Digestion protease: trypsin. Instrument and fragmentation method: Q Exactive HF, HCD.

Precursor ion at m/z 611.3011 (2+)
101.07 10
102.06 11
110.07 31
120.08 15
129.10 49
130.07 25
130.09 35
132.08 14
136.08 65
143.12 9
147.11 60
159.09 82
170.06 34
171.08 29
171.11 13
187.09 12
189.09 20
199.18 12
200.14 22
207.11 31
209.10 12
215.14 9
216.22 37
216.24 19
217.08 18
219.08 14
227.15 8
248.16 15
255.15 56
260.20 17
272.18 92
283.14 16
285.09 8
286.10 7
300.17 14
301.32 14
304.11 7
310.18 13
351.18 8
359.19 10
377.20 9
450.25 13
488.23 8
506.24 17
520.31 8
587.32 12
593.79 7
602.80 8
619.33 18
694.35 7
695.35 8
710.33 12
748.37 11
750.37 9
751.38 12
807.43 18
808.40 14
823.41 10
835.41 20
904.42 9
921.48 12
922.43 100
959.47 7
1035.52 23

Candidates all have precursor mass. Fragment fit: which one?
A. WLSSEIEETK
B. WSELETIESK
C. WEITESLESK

Answer: A
Matching the b and y ions to the spectrum gives 10 for A, 2 for B and 2 for C.

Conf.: 0.99
Fragment ions: imm E (102.06), y1-H2O (129.10), y1-NH3 (130.09), y1 (147.11), imm W (159.09), y2 (248.16), a2 (272.18), int. SSE-H2O (286.10), b2 (300.17), int. SSE (304.11), y3-H2O (359.19), y3 (377.20), y4-H2O (488.23), y4 (506.24), y5 (619.33), y6 (748.37), y7 (835.41), y8-H2O (904.42), y8 (922.43), y9 (1035.52)